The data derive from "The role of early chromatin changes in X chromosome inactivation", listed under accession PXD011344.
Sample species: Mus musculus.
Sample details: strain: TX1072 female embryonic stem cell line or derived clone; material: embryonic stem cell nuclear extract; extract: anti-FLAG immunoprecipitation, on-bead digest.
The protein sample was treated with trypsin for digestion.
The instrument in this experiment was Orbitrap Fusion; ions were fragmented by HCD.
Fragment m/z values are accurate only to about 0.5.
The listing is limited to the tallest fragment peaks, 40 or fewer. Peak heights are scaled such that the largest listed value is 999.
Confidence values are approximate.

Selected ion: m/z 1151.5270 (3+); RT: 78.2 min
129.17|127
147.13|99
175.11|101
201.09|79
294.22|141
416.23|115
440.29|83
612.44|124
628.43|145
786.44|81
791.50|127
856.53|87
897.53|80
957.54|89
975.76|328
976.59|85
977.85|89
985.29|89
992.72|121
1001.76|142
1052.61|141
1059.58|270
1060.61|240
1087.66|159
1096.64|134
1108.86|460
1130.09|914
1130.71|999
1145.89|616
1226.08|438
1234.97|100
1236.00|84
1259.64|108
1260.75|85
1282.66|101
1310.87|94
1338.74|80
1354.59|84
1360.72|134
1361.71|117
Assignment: not identified
Measured neutral mass: 3451.559 Da